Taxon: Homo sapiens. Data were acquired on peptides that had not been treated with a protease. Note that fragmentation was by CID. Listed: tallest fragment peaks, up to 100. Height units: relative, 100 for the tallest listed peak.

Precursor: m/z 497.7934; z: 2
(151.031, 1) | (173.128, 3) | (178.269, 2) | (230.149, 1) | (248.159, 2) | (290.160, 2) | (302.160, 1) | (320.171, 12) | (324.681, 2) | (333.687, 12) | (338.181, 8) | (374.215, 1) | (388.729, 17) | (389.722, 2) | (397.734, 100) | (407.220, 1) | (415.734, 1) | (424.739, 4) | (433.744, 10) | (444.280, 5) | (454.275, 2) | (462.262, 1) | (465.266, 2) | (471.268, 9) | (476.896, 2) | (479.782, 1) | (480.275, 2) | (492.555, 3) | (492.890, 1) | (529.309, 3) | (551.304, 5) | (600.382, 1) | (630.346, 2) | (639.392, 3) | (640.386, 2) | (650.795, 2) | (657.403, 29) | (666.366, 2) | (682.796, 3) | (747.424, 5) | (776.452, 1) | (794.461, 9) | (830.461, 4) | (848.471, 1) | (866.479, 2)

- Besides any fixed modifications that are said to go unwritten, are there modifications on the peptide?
  No modification to report.

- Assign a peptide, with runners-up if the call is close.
  SIHGRPVTK (high)

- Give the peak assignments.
  173.128 is a2, 230.149 is y2-18, 248.159 is y2, 320.171 is b3-18, 324.681 is b6^2+, 338.181 is b3, 374.215 is b7^2+, 388.729 is y7-18^2+, 397.734 is y7^2+, 415.734 is b8-18^2+, 424.739 is b8^2+, 444.280 is y4, 454.275 is y8^2+, 551.304 is b5, 600.382 is y5, 630.346 is b6-18, 639.392 is y6-18, 657.403 is y6, 747.424 is b7, 776.452 is y7-18, 794.461 is y7, 830.461 is b8-18, 848.471 is b8

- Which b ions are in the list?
  b3, b5, b6, b7 and b8.

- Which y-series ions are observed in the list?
  y2, y4, y5, y6, y7 and y8.

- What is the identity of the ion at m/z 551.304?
  The peak at m/z 551.304 belongs to b5, i.e. the first 5 residues (SIHGR), charge 1+.